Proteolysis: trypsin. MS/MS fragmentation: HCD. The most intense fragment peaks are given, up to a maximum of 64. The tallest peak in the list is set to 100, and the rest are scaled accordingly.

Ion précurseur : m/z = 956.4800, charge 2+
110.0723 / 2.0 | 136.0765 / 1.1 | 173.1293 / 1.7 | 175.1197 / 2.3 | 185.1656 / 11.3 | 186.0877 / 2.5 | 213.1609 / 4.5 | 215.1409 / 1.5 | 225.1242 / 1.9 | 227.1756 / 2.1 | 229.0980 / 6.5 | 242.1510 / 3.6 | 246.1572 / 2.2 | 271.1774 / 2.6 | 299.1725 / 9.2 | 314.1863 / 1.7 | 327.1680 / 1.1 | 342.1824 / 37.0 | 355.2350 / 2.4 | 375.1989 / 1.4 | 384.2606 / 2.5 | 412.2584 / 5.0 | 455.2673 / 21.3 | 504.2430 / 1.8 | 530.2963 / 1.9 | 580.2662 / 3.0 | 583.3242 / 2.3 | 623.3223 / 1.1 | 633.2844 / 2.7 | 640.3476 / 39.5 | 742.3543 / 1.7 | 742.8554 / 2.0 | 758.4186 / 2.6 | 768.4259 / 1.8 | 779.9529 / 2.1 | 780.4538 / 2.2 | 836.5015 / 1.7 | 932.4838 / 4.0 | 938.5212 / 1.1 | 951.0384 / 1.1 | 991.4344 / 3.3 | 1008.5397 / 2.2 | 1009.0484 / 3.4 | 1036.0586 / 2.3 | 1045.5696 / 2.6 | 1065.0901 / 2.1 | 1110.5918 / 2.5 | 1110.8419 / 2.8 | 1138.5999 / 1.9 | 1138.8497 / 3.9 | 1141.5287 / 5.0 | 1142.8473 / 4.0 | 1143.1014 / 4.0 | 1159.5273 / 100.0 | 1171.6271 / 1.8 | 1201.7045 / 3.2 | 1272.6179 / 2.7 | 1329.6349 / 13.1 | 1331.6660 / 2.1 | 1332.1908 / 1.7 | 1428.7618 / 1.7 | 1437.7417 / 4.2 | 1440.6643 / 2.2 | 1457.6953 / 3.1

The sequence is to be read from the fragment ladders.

The precursor has m/z 956.4800 and charge 2+, which gives a neutral mass of 1910.945 Da.

Here is the y series, read from the C-terminus and starting from water plus a proton (19.018):
y1 175.1197: +156.1019 = R
y2 246.1572: +71.0375 = A
y3 375.1989: +129.0417 = E
y4 504.2430: +129.0441 = E
y5 633.2844: +129.0414 = E
y(n) 991.4344: +358.1500 = a stretch of undetermined residues
y(n) 1159.5273: +168.0929 = a mass that would fit A + P
y(n) 1272.6179: +113.0906 = L/I
y(n) 1329.6349: +57.0170 = G
y(n) 1457.6953: +128.0604 = Q
From the final y ion to the whole peptide (MH+): 454.26 = a stretch of undetermined residues

b series, N-terminal residue first, counted from a proton (1.007):
b(n) 229.0980: +228.0907 = a mass that would fit M + P, or N + N
b(n) 342.1824: +113.0844 = L/I
b(n) 455.2673: +113.0849 = L/I
b(n) 583.3242: +128.0569 = Q
b(n) 640.3476: +57.0234 = G

These steps get as far as {228.0907}LLQGL{168.0929}{358.1500}EEEAR, leaving the gaps open. Mass does not tell L from I, so L stands for either.

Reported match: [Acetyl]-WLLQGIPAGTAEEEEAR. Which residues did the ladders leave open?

The gap of 228.0907 is [Acetyl]-W, calculated 228.090.
The gap of 168.0929 is PA, calculated 168.090.
The gap of 358.1500 is GTAE, calculated 358.149.
Calculated mass 1910.937 Da; observed 1910.945 Da.

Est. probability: 99%
Annotation: y1 175.1197 | y2 246.1572 | y3 375.1989 | y4 504.2430 | y5 633.2844 | y9 991.4344 | y11 1159.5273 | y11 2+ 580.2662 | y12 1272.6179 | y13 1329.6349 | y14 1457.6953 | b1 229.0980 | b2 342.1824 | b3 455.2673 | b4 583.3242 | b5 640.3476 | y14-NH3 1440.6643 | b5-NH3 623.3223 | a2 314.1863 | int QG 186.0877 | int LL 227.1756 | int LQ 242.1510 | int LQG 299.1725 | int PAGT 327.1680 | int LLQ 355.2350 | int LLQG 412.2584